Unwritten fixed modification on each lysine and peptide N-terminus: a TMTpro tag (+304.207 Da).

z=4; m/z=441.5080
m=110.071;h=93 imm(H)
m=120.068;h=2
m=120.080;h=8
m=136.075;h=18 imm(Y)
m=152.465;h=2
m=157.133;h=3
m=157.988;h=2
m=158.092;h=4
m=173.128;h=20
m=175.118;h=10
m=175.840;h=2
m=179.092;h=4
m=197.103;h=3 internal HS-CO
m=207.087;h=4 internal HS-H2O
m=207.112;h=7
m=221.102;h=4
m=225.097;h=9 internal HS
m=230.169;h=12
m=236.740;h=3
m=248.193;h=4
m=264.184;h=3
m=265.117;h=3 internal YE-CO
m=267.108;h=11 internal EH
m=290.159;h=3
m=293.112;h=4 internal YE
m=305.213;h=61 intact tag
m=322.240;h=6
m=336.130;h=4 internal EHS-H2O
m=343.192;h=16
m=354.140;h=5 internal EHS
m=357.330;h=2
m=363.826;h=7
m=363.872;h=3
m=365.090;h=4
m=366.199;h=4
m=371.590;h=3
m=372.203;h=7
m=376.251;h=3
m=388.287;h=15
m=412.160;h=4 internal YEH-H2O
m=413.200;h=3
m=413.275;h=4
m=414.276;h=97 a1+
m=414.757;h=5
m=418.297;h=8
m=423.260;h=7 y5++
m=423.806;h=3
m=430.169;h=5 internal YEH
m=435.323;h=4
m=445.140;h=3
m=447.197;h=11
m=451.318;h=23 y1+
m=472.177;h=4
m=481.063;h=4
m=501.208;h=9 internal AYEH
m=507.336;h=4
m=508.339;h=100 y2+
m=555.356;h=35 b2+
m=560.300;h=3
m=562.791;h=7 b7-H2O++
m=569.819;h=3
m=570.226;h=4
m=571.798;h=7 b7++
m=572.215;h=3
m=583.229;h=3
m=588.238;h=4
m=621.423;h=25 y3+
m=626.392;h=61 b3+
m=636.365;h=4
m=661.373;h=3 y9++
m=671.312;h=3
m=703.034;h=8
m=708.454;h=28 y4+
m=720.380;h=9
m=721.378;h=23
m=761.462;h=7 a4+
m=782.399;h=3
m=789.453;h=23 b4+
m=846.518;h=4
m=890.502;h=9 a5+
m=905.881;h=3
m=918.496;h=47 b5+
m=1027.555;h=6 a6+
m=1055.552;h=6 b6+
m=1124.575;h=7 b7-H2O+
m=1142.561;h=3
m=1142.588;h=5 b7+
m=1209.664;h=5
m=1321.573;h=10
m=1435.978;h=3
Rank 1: HLAYEHSLGK, almost certain, 99%
Modified residues: only the fixed ones | Chemical formula: C68[13C]14H129N17[15N]4O21 | Calculated mass: 1762.0023 Da | Error: +0.3 ppm | Explained intensity: 70% | Bond coverage: 9 of 9 | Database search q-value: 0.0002 | Protein's organism: Mus musculus | Measured neutral mass: 1762.003 Da

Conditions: Origin (species): Mus musculus. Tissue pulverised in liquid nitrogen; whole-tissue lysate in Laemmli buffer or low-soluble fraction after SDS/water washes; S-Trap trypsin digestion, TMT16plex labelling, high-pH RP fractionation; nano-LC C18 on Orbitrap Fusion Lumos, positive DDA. Recorded for this sample: strain: C57BL/6J; genotype: wild type; mixed in run: ages 6, 15, 24 and 30 months. Peptides were generated by digestion with trypsin. Note that the instrument was Orbitrap Fusion Lumos.